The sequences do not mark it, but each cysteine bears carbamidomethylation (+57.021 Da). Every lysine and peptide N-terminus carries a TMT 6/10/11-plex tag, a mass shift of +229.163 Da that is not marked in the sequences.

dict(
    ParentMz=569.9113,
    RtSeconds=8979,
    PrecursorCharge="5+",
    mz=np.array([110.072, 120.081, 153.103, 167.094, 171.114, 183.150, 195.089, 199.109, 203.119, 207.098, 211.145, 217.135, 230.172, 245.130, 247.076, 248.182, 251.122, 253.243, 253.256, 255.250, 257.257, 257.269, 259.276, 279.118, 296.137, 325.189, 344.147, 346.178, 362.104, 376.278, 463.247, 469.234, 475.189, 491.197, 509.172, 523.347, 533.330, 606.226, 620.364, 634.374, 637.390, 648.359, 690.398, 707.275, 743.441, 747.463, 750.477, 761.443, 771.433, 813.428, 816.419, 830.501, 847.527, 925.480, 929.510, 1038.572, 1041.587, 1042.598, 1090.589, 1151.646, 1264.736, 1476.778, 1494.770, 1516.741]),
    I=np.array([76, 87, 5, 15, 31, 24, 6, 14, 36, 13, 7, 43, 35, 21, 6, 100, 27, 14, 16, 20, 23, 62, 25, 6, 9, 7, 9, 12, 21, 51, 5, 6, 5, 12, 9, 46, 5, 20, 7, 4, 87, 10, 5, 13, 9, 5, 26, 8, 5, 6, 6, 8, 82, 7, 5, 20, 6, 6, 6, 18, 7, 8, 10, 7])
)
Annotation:
637.390 y3
120.081 immonium F
847.527 y5
110.072 immonium H
376.278 y1
523.347 y2
230.172 whole tag
750.477 y4
362.104 int. MDD
606.226 int. PFMDD
491.197 int. PFMD
509.172 int. FMDD
344.147 int. DDI
296.137 int. GHT
830.501 y5-NH3
620.364 y3-NH3
325.189 int. PLN
475.189 int. MDDI
Call: TPFMDDIILSFGHTGHPLNFK
Probability correct: 90%
Runners-up: n/a
PTMs: only the fixed ones
Elemental formula: C127[13C]8H203N29[15N]2O34S
Calculated mass: 2844.5039 Da
Mass error: +5.7 ppm
Intensity explained: 46%
Backbone bonds with an ion: 5 of 20
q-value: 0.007
Residues the ladder does not order: T1-H16

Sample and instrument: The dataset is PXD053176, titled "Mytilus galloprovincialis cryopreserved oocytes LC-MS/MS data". Biological source: Mytilus galloprovincialis. The study tests how two cryoprotectants, dimethyl sulfoxide and ethylene glycol, affect Mediterranean mussel oocytes, either alone with flash freezing or followed by monitored slow freezing, against seawater controls. Oocytes from four females were split into five treatments. The 20 samples were TMT-labelled and pooled, so each run holds a mix of conditions. Recorded for this sample: material: oocytes; multiplexed conditions: seawater control, DMSO 1.5 M, ethylene glycol 1.5 M, each cryoprotectant with flash freezing or monitored slow freezing; fraction: 8. Enzyme used for proteolysis: trypsin. The peptides were measured on LTQ Orbitrap Elite.